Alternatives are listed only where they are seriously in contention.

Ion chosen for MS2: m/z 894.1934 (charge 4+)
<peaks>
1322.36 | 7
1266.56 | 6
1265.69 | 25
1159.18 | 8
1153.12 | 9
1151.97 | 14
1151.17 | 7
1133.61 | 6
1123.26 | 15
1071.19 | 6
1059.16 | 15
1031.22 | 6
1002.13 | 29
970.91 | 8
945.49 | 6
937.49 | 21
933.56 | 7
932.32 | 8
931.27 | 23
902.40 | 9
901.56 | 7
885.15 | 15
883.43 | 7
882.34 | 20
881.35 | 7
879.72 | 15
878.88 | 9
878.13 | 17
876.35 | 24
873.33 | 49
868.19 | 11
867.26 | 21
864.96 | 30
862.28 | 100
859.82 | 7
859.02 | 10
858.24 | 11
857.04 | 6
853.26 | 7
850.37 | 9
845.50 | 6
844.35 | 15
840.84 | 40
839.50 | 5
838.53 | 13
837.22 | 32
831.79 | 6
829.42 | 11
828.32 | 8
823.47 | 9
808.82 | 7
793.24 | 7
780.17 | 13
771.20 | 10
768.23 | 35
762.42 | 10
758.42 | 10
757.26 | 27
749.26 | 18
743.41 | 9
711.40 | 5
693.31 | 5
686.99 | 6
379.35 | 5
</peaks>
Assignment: [TMT6plex]-WEIIAEDETK[TMT6plex]EAENQGLDISSPGM[Oxidation]SGHR
Estimated confidence: confident, 99%
Next best: nothing close
Modified residues: a TMT 6/10/11-plex tag on the N-terminus, a TMT 6/10/11-plex tag on K10 and oxidation on M24
Elemental formula: C146[13C]8H243N39[15N]2O54S
Calculated mass: 3572.7459 Da
Intensity explained: 29%
Backbone bonds with an ion: 11 of 27
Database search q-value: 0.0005
Source protein: Transcription initiation factor TFIID subunit 7 (TAF7, Q15545)
Position in protein: 181-208
Precursor neutral mass: 3572.744 Da
Residues the ladder does not order: W1-I4, A5-K10, E11-A12, L17-D18, P22-R28
Fragment annotation: y(7)++ 379.35, a(4)+ 743.41, y(7)+ 757.26, y(7)+ 13C 758.42, b(4)+ 771.20, b(10)++ 837.22, y(8)+ 844.35, y(8)+ 13C 845.50, y(9)+ 931.27, y(9)+ 13C 932.32, b(12)++ 937.49, b(13)++ 1002.13, b(14)++ 1059.16, b(15)++ 1123.26, b(16)++ 1151.97, b(18)++ 1265.69, b(19)++ 1322.36

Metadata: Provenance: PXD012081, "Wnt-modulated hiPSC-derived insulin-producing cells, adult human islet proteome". Organism: Homo sapiens. The sample: run type: fraction series; material: hiPSC-derived pancreatic endocrine cells and adult pancreatic islets (mixed in TMT pool); extract: basic pH reversed-phase peptide fraction. The digest was prepared with trypsin. Fragmentation: CID; instrument: Orbitrap Fusion. Expect fragment mass errors of up to 0.5 m/z.